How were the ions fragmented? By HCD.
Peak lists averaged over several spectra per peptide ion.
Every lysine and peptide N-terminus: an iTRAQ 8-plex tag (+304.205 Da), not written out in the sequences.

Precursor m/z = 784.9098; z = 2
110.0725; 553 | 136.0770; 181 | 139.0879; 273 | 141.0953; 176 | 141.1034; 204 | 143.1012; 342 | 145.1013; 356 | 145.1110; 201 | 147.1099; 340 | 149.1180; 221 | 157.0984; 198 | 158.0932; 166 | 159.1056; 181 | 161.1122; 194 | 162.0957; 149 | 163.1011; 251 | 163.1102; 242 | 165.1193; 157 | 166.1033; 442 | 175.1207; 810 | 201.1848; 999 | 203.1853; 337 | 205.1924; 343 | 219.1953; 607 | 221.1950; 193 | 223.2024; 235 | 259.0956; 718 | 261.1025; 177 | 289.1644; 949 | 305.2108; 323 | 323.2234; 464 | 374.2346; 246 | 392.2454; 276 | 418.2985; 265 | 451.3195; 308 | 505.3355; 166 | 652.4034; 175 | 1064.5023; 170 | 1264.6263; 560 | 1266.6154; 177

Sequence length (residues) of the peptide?
It has 10 residues.

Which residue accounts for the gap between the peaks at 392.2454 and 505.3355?
Difference 113.0901, in line with leucine or isoleucine (L/I) (residue mass 113.0841).

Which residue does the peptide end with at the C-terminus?
Arginine (R)

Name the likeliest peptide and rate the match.
SLFVNNWDNR, probability 99%

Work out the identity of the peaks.
158.0932	y1-NH3
175.1207	y1
289.1644	y2
305.2108	whole tag
392.2454	b1
505.3355	b2
652.4034	b3
1064.5023	y8

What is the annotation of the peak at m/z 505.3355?
Assignment for m/z 505.3355: b2, i.e. the first 2 residues (SL), charge 1+.